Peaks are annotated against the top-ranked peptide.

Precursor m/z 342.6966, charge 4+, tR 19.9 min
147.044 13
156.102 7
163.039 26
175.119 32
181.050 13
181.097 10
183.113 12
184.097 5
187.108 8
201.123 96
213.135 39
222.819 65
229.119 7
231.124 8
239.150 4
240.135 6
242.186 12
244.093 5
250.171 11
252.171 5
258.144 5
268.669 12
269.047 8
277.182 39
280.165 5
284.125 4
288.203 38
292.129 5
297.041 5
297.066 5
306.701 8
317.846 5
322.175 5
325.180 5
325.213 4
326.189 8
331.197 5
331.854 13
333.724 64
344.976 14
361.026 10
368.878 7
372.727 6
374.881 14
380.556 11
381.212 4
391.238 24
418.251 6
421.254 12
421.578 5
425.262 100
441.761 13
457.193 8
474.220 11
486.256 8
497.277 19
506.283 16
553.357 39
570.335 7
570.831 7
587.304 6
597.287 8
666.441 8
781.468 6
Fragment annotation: 175.12 -> y1; 288.20 -> y2; 425.26 -> y3; 213.14 -> y3^2; 553.36 -> y4; 277.18 -> y4^2; 666.44 -> y5; 333.72 -> y5^2; 222.82 -> y5^3; 781.47 -> y6; 391.24 -> y6^2; 441.76 -> y7^2; 506.28 -> y8^2; 570.34 -> y9^2; 380.56 -> y9^3; 418.25 -> y10^3; 229.12 -> b2; 486.26 -> b4; 587.30 -> b5; 268.67 -> y4-NH3^2; 325.21 -> y5-NH3^2; 497.28 -> y8-H2O^2; 201.12 -> a2; 240.14 -> internal KE-H2O; 242.19 -> internal LK; 258.14 -> internal KE; 474.22 -> internal KETD; 570.83 -> y9^2+i
ID: DLKETDIKHLR
Conf.: very strong
Modified residues: none
Formula: C59H102N18O19
Calculated mass: 1366.7569 Da
Precursor mass error: +0.3 ppm
Cleavages seen: 10 of 10
Source protein: Mitogen-activated protein kinase kinase kinase 12 (MAP3K12, Q12852)
Species: Homo sapiens
Order not shown by the fragments: none

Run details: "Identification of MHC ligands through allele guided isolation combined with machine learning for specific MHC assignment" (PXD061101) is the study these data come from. Organism(s): Homo sapiens. Conditions of this sample: strain: LP-1; material: cell line MHC class I immunopeptides; extract: 35% acetonitrile C18 elution. The peptides were not produced by a protease digestion step. Fragment spectra were generated by HCD and measured on Q Exactive.